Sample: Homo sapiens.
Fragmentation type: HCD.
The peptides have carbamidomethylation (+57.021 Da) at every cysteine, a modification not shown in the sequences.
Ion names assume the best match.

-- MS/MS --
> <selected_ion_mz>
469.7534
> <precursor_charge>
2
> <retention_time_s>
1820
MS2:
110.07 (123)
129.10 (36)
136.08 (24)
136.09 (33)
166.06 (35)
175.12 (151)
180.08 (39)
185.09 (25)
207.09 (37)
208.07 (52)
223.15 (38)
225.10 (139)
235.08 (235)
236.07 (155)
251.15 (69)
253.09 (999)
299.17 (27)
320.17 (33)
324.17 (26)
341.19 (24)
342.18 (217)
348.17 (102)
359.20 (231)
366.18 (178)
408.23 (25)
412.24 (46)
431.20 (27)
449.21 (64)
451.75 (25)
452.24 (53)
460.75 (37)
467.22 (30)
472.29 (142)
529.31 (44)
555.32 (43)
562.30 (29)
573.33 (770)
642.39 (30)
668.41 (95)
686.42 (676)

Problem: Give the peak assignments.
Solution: b2 = 253.09 | y5 = 573.33 | y6 = 686.42 | b2-H2O = 235.08 | y3 = 359.20 | y3-NH3 = 342.18 | b3 = 366.18 | y1 = 175.12 | y4 = 472.29 | a2 = 225.10 | imm(H) = 110.07 | b3-H2O = 348.17 | y6-H2O = 668.41 | int(HL) = 251.15 | b4-H2O = 449.21 | y7(2+) = 412.24 | y5-H2O = 555.32 | int(HL-CO) = 223.15 | p-H2O(2+) = 460.75 | b4 = 467.22 | b5-H2O = 562.30 | int(PS) = 185.09 | y3-H2O = 341.19

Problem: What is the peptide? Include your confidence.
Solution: DHLTIPSR
Posterior probability: 99%

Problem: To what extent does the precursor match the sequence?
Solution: Taking 469.7563 as the calculated m/z, the error equals -6.3 ppm.

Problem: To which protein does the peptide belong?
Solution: Isoleucine--tRNA ligase, cytoplasmic (IARS1, P41252), residues 504 to 511.